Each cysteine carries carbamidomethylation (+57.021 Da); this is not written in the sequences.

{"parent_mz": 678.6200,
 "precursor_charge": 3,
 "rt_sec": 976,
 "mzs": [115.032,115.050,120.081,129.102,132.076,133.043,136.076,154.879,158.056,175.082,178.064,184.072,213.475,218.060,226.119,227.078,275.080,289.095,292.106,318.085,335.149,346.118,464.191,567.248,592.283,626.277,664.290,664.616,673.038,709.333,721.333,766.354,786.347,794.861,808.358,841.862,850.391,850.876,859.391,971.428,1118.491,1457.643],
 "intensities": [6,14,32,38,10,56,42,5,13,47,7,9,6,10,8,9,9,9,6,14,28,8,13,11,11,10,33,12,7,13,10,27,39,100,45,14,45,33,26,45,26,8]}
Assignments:
335.149 → y2
464.191 → y3
592.283 → y4
721.333 → y5
808.358 → y6
971.428 → y7
1118.491 → y8
709.333 → y11++
766.354 → y12++
794.861 → y13++
626.277 → y15+++
158.056 → b2
318.085 → b3
786.347 → y13-NH3++
850.391 → y14-NH3++
841.862 → b15-NH3++
218.060 → internal GC
289.095 → internal CQ
346.118 → internal GCQ
120.081 → imm. F
133.043 → imm. C(cam)
136.076 → imm. Y
Best hit: (+43.01)-GGCQGNGNKFYSEKECR (probable, 90%)
Chemical formula: C81H124N28O30S2 | Calculated monoisotopic mass: 2032.8480 Da | Precursor error: -4.8 ppm | Intensity explained: 67% | Protein: Protein AMBP (AMBP, P02760) | Position in protein: 318-334 | Order not fixed by the main ion series: G1-G2, G7-K9, C16-R17

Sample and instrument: The sample originates from Homo sapiens. Experimental condition: material: urine; clinical group: healthy; extract: protein fraction (ultrafiltration retentate, digested); fraction: fraction 6; method: LC-MS/MS, Q Exactive. Peptides were fragmented with HCD.